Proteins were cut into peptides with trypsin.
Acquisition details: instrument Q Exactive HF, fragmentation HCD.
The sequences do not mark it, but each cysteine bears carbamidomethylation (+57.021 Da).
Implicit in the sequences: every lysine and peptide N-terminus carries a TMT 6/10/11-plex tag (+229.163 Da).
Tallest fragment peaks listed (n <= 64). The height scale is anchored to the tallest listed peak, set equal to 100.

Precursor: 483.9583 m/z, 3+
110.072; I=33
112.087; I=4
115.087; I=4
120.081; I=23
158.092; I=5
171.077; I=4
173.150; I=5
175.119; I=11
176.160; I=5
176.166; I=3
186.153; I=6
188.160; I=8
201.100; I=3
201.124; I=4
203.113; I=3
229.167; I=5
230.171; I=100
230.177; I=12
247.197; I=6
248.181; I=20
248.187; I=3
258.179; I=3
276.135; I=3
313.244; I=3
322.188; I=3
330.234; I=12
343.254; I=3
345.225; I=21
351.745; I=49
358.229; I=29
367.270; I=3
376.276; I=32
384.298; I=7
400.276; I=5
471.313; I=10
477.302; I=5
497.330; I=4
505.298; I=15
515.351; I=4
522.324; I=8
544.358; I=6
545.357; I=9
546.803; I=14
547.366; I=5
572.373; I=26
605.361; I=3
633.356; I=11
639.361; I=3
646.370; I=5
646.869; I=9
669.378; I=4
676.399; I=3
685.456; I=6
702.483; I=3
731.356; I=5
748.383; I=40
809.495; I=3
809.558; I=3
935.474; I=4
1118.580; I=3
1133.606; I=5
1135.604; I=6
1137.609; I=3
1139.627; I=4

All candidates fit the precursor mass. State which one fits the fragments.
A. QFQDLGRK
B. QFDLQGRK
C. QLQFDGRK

It's A: QFQDLGRK.

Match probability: 0.99
Fragment matches:
imm R-NH3: 112.087
imm F: 120.081
cleaved tag: 230.171
y2-NH3^2: 258.179
a1: 330.234
y4^2: 351.745
b1: 358.229
y1: 376.276
a2: 477.302
b2: 505.298
y2-NH3: 515.351
y3-NH3: 572.373
a3: 605.361
b3: 633.356
y4-NH3: 685.456
y4: 702.483
b4-NH3: 731.356
b4: 748.383